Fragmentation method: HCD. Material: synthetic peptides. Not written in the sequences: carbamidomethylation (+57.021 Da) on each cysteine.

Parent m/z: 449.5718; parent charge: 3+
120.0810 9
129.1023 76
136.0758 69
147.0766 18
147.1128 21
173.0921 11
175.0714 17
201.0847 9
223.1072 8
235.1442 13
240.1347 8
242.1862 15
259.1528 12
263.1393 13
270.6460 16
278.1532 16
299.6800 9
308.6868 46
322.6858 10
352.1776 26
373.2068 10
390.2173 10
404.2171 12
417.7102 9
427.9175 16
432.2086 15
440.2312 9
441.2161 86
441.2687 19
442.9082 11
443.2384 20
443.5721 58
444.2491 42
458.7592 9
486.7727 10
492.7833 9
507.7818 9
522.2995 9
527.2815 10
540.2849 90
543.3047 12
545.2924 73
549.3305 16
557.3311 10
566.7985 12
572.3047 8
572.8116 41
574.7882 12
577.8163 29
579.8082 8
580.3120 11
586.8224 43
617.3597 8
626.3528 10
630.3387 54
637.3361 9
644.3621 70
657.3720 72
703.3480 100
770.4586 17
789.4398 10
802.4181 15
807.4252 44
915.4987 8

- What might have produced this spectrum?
  SSEKIVYVYMK - very strong

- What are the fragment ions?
  147.1128 -> y1; 278.1532 -> y2; 441.2161 -> y3; 540.2849 -> y4; 270.6460 -> y4++; 703.3480 -> y5; 352.1776 -> y5++; 802.4181 -> y6; 915.4987 -> y7; 522.2995 -> y8++; 586.8224 -> y9++; 630.3387 -> y10++; 175.0714 -> b2; 432.2086 -> b4; 545.2924 -> b5; 644.3621 -> b6; 322.6858 -> b6++; 807.4252 -> b7; 404.2171 -> b7++; 129.1023 -> y1-H2O; 577.8163 -> y9-H2O++; 527.2815 -> b5-H2O; 626.3528 -> b6-H2O; 147.0766 -> a2; 443.5721 -> prec-H2O+++; 235.1442 -> internal VY-CO; 242.1862 -> internal KI; 263.1393 -> internal VY; 136.0758 -> imm Y